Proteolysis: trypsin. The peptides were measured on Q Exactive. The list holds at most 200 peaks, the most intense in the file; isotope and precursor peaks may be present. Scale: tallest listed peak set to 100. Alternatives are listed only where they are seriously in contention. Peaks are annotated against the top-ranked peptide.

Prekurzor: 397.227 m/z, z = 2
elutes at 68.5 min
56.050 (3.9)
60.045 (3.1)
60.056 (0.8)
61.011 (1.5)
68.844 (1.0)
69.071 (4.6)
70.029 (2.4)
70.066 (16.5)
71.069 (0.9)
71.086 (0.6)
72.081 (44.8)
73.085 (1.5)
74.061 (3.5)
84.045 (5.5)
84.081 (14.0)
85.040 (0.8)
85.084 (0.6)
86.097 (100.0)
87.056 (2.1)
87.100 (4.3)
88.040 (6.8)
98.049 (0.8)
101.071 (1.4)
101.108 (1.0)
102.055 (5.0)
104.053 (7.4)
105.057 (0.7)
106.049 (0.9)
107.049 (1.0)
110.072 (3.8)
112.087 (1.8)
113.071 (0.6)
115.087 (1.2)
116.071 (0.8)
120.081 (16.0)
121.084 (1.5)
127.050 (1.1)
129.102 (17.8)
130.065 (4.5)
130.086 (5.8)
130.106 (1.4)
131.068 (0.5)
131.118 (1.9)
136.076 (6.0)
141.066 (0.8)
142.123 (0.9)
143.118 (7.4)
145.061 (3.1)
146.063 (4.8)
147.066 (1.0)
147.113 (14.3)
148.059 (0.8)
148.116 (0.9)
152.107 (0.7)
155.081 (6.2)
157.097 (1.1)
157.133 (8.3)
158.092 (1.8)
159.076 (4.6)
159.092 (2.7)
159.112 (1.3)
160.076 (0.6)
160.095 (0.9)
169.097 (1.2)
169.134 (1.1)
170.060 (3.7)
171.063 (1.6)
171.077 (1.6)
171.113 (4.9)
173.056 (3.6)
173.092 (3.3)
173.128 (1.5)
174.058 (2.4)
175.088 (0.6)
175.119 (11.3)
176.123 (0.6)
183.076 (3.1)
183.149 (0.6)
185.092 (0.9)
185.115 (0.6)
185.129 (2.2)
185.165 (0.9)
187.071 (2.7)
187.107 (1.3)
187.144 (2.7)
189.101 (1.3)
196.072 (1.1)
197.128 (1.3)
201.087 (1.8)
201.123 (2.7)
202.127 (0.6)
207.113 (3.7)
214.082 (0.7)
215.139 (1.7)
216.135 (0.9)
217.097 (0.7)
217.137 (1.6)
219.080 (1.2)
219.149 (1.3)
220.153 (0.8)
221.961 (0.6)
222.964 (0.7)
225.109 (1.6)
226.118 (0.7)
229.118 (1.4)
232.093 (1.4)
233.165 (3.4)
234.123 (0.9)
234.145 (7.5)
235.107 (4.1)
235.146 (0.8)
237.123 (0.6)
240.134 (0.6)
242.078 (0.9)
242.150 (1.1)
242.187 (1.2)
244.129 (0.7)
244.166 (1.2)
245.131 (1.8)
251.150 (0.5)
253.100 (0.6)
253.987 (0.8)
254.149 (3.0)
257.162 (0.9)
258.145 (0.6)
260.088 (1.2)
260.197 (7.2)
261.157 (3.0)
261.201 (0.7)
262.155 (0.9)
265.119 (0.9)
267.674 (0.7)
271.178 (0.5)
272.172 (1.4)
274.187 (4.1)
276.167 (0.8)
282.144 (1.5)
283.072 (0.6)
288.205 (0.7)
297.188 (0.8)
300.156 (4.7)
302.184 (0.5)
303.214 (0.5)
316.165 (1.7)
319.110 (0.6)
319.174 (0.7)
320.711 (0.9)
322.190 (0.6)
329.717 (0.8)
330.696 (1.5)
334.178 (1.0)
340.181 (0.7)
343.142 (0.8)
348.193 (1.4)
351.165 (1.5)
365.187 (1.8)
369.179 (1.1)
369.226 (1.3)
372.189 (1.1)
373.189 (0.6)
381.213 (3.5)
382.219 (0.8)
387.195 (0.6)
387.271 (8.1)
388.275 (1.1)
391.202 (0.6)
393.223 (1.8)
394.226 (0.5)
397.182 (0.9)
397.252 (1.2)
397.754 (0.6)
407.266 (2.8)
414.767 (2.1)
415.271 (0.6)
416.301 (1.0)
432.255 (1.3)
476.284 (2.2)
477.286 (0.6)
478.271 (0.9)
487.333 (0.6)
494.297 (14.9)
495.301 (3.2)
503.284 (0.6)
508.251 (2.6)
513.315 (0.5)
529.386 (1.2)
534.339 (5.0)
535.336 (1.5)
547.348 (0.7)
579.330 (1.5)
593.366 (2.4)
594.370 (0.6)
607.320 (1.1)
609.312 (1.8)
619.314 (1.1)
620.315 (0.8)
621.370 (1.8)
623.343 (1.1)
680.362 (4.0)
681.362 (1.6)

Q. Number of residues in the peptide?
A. Peptide length = 7 residues.

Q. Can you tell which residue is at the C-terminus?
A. Lysine, i.e. K.

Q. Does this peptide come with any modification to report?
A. No, nothing to report.

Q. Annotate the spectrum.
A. 147.113 -> y1+ +K, 234.145 -> y2+ +S, 381.213 -> y3+ +F, 494.297 -> y4+ +L, 623.343 -> y5+ +E, 680.362 -> y6+ +G, 171.113 -> b2+ +IG, 300.156 -> b3+ +E, 129.102 -> y1-H2O+, 130.086 -> y1-NH3+, 216.135 -> y2-H2O+, 476.284 -> y4-H2O+, 282.144 -> b3-H2O+, 143.118 -> a2+, 348.193 -> internal LFS, 60.045 -> immonium S, 84.045 -> immonium E-H2O, 84.081 -> immonium K-NH3, 86.097 -> immonium L/I, 101.108 -> immonium K, 102.055 -> immonium E, 120.081 -> immonium F, 85.084 -> immonium K-NH3 iso1, 87.100 -> immonium L/I iso1, 121.084 -> immonium F iso1, 130.106 -> y1-H2O+ iso1, 148.116 -> y1+ iso1, 235.146 -> y2+ iso1, 382.219 -> y3+ iso1, 477.286 -> y4-H2O+ iso1, 495.301 -> y4+ iso1, 681.362 -> y6+ iso1

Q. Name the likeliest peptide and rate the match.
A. IGELFSK
P(correct): 95%
Also possible: none close